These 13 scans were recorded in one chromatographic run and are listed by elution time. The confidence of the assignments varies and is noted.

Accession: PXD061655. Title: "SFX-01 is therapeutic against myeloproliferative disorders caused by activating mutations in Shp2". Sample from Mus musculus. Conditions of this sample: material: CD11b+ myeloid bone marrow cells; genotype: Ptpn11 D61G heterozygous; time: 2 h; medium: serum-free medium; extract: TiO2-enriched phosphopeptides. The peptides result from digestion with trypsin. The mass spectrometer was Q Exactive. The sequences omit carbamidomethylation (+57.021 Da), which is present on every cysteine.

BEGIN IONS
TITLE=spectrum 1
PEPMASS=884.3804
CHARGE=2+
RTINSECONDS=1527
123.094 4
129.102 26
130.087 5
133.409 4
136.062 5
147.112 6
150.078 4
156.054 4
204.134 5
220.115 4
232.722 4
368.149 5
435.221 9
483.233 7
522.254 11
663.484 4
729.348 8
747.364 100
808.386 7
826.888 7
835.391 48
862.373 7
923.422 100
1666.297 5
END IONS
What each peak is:
m/z 129.10: y1-H2O
m/z 130.09: y1-NH3
m/z 147.11: y1
m/z 204.13: y2
m/z 435.22: y5
m/z 483.23: b5-H3PO4
m/z 522.25: y6
m/z 729.35: y8-H2O
m/z 747.36: y8
m/z 808.39: b8-H3PO4
m/z 835.39: parent-H3PO4²⁺
m/z 923.42: b9-H3PO4
Best hit: AGS[Phospho]REPVEDPQSGSSGK
Chance of being right: 90%
Explained intensity: 85%

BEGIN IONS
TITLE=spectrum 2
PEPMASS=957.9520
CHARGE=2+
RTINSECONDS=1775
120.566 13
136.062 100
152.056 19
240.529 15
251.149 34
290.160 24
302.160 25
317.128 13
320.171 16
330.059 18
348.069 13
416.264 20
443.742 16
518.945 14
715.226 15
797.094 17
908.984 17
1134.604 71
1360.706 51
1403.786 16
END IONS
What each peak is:
m/z 251.15: b2
m/z 320.17: b3-H3PO4
m/z 416.26: y3
m/z 1134.60: y9
m/z 1360.71: y11
Best hit: HLS[Phospho]HPEPEQQHVIQR
Chance of being right: 90%
Explained intensity: 36%

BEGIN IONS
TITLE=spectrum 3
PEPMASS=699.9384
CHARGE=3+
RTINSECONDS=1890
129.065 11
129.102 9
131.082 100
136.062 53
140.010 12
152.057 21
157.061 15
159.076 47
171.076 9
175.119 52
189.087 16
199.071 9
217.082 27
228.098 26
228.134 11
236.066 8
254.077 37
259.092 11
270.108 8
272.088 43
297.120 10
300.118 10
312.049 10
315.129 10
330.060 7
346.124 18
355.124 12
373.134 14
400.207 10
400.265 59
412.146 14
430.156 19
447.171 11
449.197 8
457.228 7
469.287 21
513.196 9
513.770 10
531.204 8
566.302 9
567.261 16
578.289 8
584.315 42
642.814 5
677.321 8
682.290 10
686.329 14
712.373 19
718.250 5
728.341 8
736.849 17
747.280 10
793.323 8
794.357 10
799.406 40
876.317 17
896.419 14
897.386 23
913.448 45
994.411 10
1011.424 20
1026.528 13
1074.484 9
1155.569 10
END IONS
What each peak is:
m/z 131.08: a2
m/z 159.08: b2
m/z 171.08: internal TS-H2O
m/z 175.12: y1
m/z 189.09: internal TS
m/z 199.07: internal DT-H2O
m/z 217.08: internal DT
m/z 228.10: b3-H3PO4
m/z 228.13: internal LN
m/z 259.09: internal EE
m/z 315.13: b4-H3PO4
m/z 346.12: internal SEE
m/z 400.21: y7-H3PO4²⁺
m/z 400.27: y3
m/z 430.16: b5-H3PO4
m/z 447.17: internal TSEE
m/z 449.20: y7²⁺
m/z 457.23: y8-H3PO4²⁺
m/z 469.29: y4-H3PO4
m/z 513.77: y9-H3PO4²⁺
m/z 531.20: b6-H3PO4
m/z 567.26: y4
m/z 578.29: y10-H3PO4²⁺
m/z 584.32: y5-H3PO4
m/z 642.81: y11-H3PO4²⁺
m/z 682.29: y5
m/z 686.33: y12-H3PO4²⁺
m/z 712.37: y6-H3PO4
m/z 736.85: y13-H3PO4²⁺
m/z 747.28: b8-H3PO4
m/z 793.32: y6-NH3
m/z 794.36: y14-H3PO4²⁺
m/z 799.41: y7-H3PO4
m/z 876.32: b9-H3PO4
m/z 897.39: y7
m/z 913.45: y8-H3PO4
m/z 994.41: y8-NH3
m/z 1011.42: y8
m/z 1026.53: y9-H3PO4
m/z 1155.57: y10-H3PO4
Best hit: SAS[Phospho]SDTSEELNSQDS[Phospho]PKR
Chance of being right: 55%
Also possible: SASS[Phospho]DTSEELNSQDS[Phospho]PKR, 40%

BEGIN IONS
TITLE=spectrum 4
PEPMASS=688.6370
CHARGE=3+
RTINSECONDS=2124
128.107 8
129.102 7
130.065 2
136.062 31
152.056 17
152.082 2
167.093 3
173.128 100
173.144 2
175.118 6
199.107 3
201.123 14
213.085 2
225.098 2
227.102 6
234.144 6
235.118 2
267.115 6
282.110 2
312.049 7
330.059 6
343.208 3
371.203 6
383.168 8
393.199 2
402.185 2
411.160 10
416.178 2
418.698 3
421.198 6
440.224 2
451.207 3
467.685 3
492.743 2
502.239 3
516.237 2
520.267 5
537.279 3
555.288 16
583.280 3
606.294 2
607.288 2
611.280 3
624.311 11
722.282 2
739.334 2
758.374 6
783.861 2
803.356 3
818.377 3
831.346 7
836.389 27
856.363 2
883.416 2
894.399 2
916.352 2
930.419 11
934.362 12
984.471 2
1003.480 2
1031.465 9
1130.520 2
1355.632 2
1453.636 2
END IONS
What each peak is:
m/z 129.10: y1-H2O
m/z 173.13: a2
m/z 201.12: b2
m/z 213.09: internal PD
m/z 225.10: internal SH
m/z 234.14: y2
m/z 235.12: internal HP
m/z 371.20: y3
m/z 411.16: internal SEGH
m/z 418.70: y8-H3PO4²⁺
m/z 421.20: internal HPW
m/z 440.22: y4-H2O
m/z 467.69: y8²⁺
m/z 516.24: b9²⁺
m/z 520.27: internal PWHV
m/z 537.28: y5-H2O
m/z 555.29: y5
m/z 583.28: a6
m/z 611.28: b6
m/z 624.31: y6-H3PO4
m/z 722.28: y6
m/z 739.33: y7-H3PO4
m/z 836.39: y8-H3PO4
m/z 894.40: b8
m/z 916.35: y8-H2O
m/z 934.36: y8
m/z 1031.47: b9
m/z 1130.52: b10
m/z 1355.63: y12-H3PO4
m/z 1453.64: y12
Best hit: SISEGHPWHVPDS[Phospho]PSHSK
Chance of being right: 95%
Explained intensity: 61%

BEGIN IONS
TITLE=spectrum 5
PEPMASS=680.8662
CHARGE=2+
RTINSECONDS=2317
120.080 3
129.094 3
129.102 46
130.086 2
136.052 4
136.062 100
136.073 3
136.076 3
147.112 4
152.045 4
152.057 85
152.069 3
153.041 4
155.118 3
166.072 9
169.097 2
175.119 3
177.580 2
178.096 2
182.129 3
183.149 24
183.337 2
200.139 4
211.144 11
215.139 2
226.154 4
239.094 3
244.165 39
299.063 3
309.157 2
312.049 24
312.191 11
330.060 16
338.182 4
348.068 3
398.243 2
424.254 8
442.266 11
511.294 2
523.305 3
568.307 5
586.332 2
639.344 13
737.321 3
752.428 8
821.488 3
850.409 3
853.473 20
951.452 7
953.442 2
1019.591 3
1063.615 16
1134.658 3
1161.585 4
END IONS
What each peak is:
m/z 129.10: y1-H2O
m/z 130.09: y1-NH3
m/z 147.11: y1
m/z 182.13: b2-H2O
m/z 200.14: b2
m/z 226.15: y2-H2O
m/z 244.17: y2
m/z 312.19: internal PLT
m/z 424.25: y4-H2O
m/z 442.27: y4
m/z 568.31: y6-H3PO4
m/z 639.34: y7-H3PO4
m/z 737.32: y7
m/z 752.43: y8-H3PO4
m/z 821.49: b9-H3PO4
m/z 850.41: y8
m/z 853.47: y9-H3PO4
m/z 951.45: y9
m/z 1019.59: b11-H3PO4
m/z 1063.62: y11-H3PO4
m/z 1134.66: y12-H3PO4
m/z 1161.59: y11
Best hit: KAPLTLAGS[Phospho]PTPK
Chance of being right: 98%
Explained intensity: 40%

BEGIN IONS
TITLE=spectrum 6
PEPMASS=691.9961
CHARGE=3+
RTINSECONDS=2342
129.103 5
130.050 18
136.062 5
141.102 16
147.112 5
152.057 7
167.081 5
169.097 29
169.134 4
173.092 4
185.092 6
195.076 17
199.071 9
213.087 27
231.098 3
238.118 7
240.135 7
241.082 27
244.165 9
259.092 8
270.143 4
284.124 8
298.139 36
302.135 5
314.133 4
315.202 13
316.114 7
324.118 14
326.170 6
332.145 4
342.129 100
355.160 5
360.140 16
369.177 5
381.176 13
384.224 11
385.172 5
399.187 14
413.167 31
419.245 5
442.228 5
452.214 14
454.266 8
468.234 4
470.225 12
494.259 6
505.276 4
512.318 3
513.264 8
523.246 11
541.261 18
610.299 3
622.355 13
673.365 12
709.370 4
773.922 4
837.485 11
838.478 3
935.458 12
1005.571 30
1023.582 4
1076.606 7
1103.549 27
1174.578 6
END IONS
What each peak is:
m/z 129.10: y1-H2O
m/z 130.05: b1
m/z 141.10: internal AP-CO
m/z 147.11: y1
m/z 169.10: internal AP
m/z 173.09: internal TA
m/z 231.10: a2
m/z 240.14: internal APA
m/z 241.08: b2-H2O
m/z 259.09: b2
m/z 270.14: internal TAP
m/z 284.12: internal ETA-H2O
m/z 298.14: internal PAE
m/z 302.14: internal ETA
m/z 315.20: y3
m/z 326.17: internal PVE
m/z 332.15: a3
m/z 342.13: b3-H2O
m/z 360.14: b3
m/z 369.18: internal APAE
m/z 384.22: y4-H3PO4
m/z 399.19: internal ETAP
m/z 413.17: b4-H2O
m/z 419.25: y8-H3PO4²⁺
m/z 454.27: internal PVEK
m/z 468.23: y8²⁺
m/z 470.23: internal PAETA
m/z 494.26: internal PAPVE
m/z 512.32: y5-H3PO4
m/z 541.26: internal PAETAA
m/z 610.30: y5
m/z 622.36: internal PAPVEK
m/z 837.49: y8-H3PO4
m/z 935.46: y8
m/z 1005.57: y10-H3PO4
m/z 1076.61: y11-H3PO4
m/z 1103.55: y10
m/z 1174.58: y11
Best hit: [Acetyl]-SETAPAETAAPAPVEKS[Phospho]PAK
Chance of being right: 99%
Explained intensity: 72%

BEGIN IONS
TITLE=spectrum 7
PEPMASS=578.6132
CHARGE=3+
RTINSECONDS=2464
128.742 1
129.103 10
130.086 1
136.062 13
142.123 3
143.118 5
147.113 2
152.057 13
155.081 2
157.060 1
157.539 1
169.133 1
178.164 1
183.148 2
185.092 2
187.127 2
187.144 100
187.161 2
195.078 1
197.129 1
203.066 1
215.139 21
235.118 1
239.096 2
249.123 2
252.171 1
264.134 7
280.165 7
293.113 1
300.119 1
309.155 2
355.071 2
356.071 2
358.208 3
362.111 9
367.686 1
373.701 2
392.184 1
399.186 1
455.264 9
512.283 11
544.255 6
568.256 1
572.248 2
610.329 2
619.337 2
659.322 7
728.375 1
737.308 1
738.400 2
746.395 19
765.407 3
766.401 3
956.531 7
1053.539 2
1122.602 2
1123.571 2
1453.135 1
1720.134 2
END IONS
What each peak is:
m/z 129.10: y1-H2O
m/z 130.09: y1-NH3
m/z 147.11: y1
m/z 155.08: internal GP
m/z 187.14: a2
m/z 197.13: b2-H2O
m/z 203.07: internal SD
m/z 215.14: b2
m/z 235.12: internal PH
m/z 300.12: internal SDP
m/z 309.16: internal PPN
m/z 358.21: y3
m/z 362.11: internal PPS[Phospho]
m/z 373.70: y7²⁺
m/z 399.19: b4-H2O
m/z 455.26: y4
m/z 512.28: y5
m/z 572.25: internal PPS[Phospho]PL
m/z 610.33: y12-H3PO4²⁺
m/z 659.32: y12²⁺
m/z 746.40: y7
m/z 956.53: y9
m/z 1122.60: y11-H3PO4
Best hit: TLSDPPS[Phospho]PLPHGPPNK
Chance of being right: 98%
Explained intensity: 68%

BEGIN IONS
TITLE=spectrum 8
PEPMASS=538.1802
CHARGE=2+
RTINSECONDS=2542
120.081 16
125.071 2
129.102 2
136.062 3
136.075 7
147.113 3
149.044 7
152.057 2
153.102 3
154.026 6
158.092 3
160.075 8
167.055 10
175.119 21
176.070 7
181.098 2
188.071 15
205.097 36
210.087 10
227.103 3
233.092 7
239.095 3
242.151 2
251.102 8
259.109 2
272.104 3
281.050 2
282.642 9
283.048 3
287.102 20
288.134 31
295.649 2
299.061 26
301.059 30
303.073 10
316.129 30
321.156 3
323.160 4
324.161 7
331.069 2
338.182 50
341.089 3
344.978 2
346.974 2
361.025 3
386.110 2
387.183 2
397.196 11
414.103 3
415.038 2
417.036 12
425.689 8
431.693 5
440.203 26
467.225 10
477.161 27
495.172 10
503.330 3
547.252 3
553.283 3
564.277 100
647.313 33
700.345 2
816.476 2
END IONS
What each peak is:
m/z 136.08: imm. Y
m/z 158.09: y1-NH3
m/z 175.12: y1
m/z 233.09: b2-H3PO4
m/z 282.64: y4²⁺
m/z 303.07: a2
m/z 321.16: y2-NH3
m/z 324.16: y5-H3PO4²⁺
m/z 331.07: b2
m/z 338.18: y2
m/z 414.10: b3-H3PO4
m/z 467.23: y3
m/z 547.25: y4-NH3
m/z 564.28: y4
m/z 647.31: y5-H3PO4
Best hit: S[Phospho]YT[Phospho]PEYR
Chance of being right: 99%
Explained intensity: 38%

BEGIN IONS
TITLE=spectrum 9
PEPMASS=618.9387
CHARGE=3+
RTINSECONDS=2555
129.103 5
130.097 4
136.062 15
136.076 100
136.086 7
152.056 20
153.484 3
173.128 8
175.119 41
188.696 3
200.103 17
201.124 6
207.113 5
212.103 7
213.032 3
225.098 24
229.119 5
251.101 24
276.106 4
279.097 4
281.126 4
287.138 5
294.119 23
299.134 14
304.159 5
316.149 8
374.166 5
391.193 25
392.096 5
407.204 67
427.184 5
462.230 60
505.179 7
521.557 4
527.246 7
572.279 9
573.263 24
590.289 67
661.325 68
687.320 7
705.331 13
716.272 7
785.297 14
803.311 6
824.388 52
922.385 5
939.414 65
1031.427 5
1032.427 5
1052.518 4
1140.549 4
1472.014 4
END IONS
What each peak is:
m/z 136.08: imm. Y
m/z 173.13: internal SL-CO
m/z 175.12: y1
m/z 200.10: internal AQ
m/z 201.12: internal SL
m/z 212.10: internal PN
m/z 225.10: b2
m/z 229.12: internal LD
m/z 251.10: internal DY-CO
m/z 279.10: internal DY
m/z 281.13: internal PNS-H2O
m/z 287.14: y2-NH3
m/z 294.12: b3-H3PO4
m/z 299.13: internal PNS
m/z 304.16: y2
m/z 316.15: internal SLD
m/z 374.17: y3-NH3
m/z 391.19: y3
m/z 392.10: b3
m/z 407.20: b4-H3PO4
m/z 462.23: y4
m/z 505.18: b4
m/z 527.25: internal PNSLD
m/z 572.28: y5-H2O
m/z 573.26: y5-NH3
m/z 590.29: y5
m/z 661.33: y6
m/z 705.33: b7-H3PO4
m/z 716.27: b6
m/z 785.30: b7-H2O
m/z 803.31: b7
m/z 824.39: y7
m/z 922.39: y8-NH3
m/z 939.41: y8
m/z 1031.43: b9
m/z 1032.43: b9 isotope
Best hit: SHS[Phospho]LPNSLDYAQASER
Chance of being right: 98%
Explained intensity: 89%

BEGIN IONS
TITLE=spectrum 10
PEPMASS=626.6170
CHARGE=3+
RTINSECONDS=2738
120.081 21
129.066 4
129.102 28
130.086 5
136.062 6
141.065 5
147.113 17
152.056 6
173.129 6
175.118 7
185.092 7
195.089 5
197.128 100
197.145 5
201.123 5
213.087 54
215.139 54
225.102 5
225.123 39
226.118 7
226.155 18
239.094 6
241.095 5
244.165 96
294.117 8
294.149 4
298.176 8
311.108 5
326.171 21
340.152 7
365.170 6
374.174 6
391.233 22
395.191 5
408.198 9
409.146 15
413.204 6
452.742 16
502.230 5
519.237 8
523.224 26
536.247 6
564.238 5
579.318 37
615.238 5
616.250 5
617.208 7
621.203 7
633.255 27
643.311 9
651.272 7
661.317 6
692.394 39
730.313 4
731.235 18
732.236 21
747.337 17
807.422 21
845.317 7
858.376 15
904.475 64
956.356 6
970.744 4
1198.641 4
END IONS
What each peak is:
m/z 120.08: imm. F
m/z 129.10: y1-H2O
m/z 130.09: y1-NH3
m/z 147.11: y1
m/z 173.13: internal IS-CO
m/z 185.09: internal PD-CO
m/z 201.12: internal IS
m/z 213.09: internal PD
m/z 215.14: a2
m/z 225.12: b2-H2O
m/z 226.12: internal PQ
m/z 226.16: y2-H2O
m/z 244.17: y2
m/z 326.17: internal PDI
m/z 340.15: b3-H2O
m/z 391.23: y3
m/z 413.20: internal PDIS
m/z 452.74: y8²⁺
m/z 564.24: b5-H2O
m/z 579.32: y5
m/z 651.27: b6-H3PO4
m/z 661.32: internal PDISTF
m/z 692.39: y6
m/z 731.24: b6-H2O
m/z 807.42: y7
m/z 904.48: y8
m/z 956.36: b8-H2O
Best hit: ELDSHS[Phospho]PQPDISTFPK
Chance of being right: 75%
Also possible: ELDS[Phospho]HSPQPDISTFPK, 25%

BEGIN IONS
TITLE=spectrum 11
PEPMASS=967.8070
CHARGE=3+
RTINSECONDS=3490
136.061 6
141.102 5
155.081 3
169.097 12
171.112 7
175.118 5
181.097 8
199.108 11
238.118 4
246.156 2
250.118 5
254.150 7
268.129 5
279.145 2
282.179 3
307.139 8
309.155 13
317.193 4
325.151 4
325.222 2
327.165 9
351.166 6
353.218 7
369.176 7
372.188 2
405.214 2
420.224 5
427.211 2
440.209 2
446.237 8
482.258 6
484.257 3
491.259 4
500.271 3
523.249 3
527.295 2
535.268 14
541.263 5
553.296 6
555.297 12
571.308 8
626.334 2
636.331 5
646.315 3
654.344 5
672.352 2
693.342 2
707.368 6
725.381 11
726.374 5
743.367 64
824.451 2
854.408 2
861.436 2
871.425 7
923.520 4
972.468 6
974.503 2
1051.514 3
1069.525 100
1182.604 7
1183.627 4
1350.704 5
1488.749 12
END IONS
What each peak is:
m/z 141.10: internal AP-CO
m/z 155.08: b2-H2O
m/z 169.10: internal AP
m/z 171.11: internal PT-CO
m/z 175.12: y1
m/z 181.10: internal PT-H2O
m/z 199.11: internal PT
m/z 246.16: y2
m/z 254.15: internal PGV
m/z 282.18: internal IAP
m/z 309.16: internal PTQ-H2O
m/z 317.19: y3
m/z 327.17: internal PTQ
m/z 353.22: internal PGVV
m/z 372.19: y7²⁺
m/z 427.21: y8-H2O²⁺
m/z 440.21: b5-H2O
m/z 446.24: y4
m/z 484.26: internal PGVVM
m/z 500.27: internal PTSTI
m/z 535.27: y10²⁺
m/z 541.26: b6-H2O
m/z 555.30: internal PGVVMA
m/z 571.31: internal PTSTIA
m/z 646.32: y6
m/z 654.34: b7-H2O
m/z 672.35: b7
m/z 725.38: b8-H2O
m/z 743.37: y7
m/z 854.41: y8-NH3
m/z 871.43: y8
m/z 972.47: y9
m/z 1051.51: y10-H2O
m/z 1069.53: y10
m/z 1182.60: y11
m/z 1350.70: y13
Best hit: TAPTSTIAPGVVMASS[Phospho]PALPTQPAEEAAR
Chance of being right: 70%
Also possible: TAPTSTIAPGVVMAS[Phospho]SPALPTQPAEEAAR, 20%

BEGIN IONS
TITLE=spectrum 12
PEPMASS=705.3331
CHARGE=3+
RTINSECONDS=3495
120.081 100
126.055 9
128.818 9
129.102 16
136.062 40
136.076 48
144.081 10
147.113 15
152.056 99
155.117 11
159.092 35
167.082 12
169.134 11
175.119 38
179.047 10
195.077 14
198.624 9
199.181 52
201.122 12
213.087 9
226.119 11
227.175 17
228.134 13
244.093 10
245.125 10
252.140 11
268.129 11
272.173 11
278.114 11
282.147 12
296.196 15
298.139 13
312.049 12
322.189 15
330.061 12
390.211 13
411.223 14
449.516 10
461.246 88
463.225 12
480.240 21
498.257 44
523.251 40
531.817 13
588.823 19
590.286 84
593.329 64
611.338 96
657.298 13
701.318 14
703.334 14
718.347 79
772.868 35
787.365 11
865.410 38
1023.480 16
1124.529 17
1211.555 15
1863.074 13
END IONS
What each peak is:
m/z 120.08: imm. F
m/z 175.12: y1
m/z 199.18: a2
m/z 201.12: internal SL
m/z 227.18: b2
m/z 245.13: y2-NH3
m/z 296.20: b3-H3PO4
m/z 390.21: y3
m/z 411.22: b4-H3PO4
m/z 461.25: y4
m/z 498.26: b5-H3PO4
m/z 590.29: y5
m/z 611.34: b6-H3PO4
m/z 701.32: y6-NH3
m/z 703.33: y13²⁺
m/z 718.35: y6
m/z 865.41: y7
m/z 1023.48: y9
m/z 1124.53: y10
m/z 1211.56: y11
Best hit: LLS[Phospho]DSLPPSTGTFQEAQSR
Chance of being right: 75%
Also possible: LLSDS[Phospho]LPPSTGTFQEAQSR, 20%

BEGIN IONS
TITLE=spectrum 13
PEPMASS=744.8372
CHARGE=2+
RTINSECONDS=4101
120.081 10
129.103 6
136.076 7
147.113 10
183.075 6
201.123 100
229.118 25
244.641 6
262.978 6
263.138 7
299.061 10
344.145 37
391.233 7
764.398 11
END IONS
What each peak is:
m/z 120.08: imm. F
m/z 129.10: y1-H2O
m/z 147.11: y1
m/z 201.12: a2
m/z 229.12: b2
m/z 344.15: b3
m/z 391.23: y3
m/z 764.40: y6
Best hit: DIDITS[Phospho]PEFMIK
Chance of being right: 80%
Also possible: DIDIT[Phospho]SPEFMIK, 10%